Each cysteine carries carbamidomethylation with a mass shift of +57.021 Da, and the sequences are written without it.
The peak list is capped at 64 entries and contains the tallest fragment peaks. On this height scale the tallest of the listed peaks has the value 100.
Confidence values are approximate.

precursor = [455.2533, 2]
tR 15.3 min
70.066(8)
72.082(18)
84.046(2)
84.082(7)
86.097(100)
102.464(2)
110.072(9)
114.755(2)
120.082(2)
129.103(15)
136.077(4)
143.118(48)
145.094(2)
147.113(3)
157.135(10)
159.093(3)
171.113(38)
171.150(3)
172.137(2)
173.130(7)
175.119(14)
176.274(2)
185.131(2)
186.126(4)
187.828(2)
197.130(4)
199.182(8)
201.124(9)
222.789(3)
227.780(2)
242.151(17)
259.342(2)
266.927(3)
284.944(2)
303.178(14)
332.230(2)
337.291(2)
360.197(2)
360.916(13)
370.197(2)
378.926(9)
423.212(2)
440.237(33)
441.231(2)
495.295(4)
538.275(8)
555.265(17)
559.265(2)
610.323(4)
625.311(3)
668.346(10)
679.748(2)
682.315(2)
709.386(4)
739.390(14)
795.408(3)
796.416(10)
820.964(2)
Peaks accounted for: 175.119 (y1 +R), 303.178 (y3 +GA), 440.237 (y4 +H), 555.265 (y5 +D), 668.346 (y6 +L), 739.390 (y7 +A), 370.197 (y7++), 171.113 (b2 +GL), 242.151 (b3 +A), 423.212 (y4-NH3), 143.118 (a2), 157.135 (internal LA-CO), 185.131 (internal LA), 86.097 (imm(L/I)), 110.072 (imm(H))
Best candidate: GLALDHGAR - 0.99
Formula: C38H64N14O12 | Intensity explained: 63% | Bond coverage: 6 of 8 | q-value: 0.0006 | Source protein: T-complex protein 1 subunit zeta (SMACR_06051, A0A8S8ZLC5) | Location: 209-217 | Precursor neutral mass: 908.492 Da | Residues the ladder does not order: G1-L2, G7-A8

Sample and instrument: Biological source: Sordaria macrospora. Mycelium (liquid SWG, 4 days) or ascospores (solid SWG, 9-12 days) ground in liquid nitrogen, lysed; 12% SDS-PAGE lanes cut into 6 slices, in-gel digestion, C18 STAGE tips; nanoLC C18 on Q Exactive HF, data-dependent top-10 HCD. Experimental condition: genotype: wild type; medium: SWG medium. The digesting enzyme was trypsin. The instrument in this experiment was Q Exactive HF; ions were fragmented by HCD.